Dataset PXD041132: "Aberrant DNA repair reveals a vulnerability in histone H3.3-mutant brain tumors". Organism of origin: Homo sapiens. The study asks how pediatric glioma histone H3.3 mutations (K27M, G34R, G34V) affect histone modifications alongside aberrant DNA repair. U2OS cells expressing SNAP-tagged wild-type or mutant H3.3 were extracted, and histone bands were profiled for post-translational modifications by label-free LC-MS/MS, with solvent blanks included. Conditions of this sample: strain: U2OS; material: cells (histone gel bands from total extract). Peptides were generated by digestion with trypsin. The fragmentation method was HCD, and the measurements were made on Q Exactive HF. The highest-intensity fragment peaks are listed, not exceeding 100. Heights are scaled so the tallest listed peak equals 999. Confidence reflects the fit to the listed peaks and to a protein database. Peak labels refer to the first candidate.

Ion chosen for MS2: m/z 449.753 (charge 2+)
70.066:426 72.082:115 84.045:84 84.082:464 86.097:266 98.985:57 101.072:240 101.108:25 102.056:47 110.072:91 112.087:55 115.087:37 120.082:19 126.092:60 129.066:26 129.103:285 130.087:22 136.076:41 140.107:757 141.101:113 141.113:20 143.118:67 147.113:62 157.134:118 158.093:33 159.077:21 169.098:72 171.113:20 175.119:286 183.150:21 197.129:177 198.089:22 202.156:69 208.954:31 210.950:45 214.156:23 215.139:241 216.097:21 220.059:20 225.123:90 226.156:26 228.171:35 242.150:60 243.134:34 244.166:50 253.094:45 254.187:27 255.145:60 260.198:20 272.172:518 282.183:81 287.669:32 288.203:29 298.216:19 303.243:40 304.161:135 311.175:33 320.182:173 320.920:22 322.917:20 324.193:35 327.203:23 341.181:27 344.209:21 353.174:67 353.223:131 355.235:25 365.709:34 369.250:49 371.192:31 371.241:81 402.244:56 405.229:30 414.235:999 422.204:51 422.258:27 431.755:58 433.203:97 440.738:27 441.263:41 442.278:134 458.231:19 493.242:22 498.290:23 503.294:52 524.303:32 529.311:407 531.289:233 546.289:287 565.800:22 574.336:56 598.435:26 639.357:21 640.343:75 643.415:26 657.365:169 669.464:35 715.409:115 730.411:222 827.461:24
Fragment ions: [(70.066, "imm P"), (84.045, "imm E-H2O"), (86.097, "imm L/I"), (102.056, "imm E"), (112.087, "imm R-NH3"), (141.101, "a2"), (158.093, "y1-NH3"), (169.098, "b2"), (175.119, "y1"), (304.161, "y2"), (353.223, "b3"), (365.709, "y5++"), (405.229, "y6-H2O++"), (414.235, "y6++"), (433.203, "y3"), (546.289, "y4"), (730.411, "y5"), (827.461, "y6")]
Proposed peptide: APK(prop)LEER, probability 90%
Chemical formula: C39H67N11O13; Share of listed intensity explained: 33%; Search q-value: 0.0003; Protein match: Glutaredoxin-3 (GLRX3, O76003); Position in protein: 232-238; Organism: Homo sapiens; Observed mass: 897.491 Da; Residues whose order the peaks leave open: none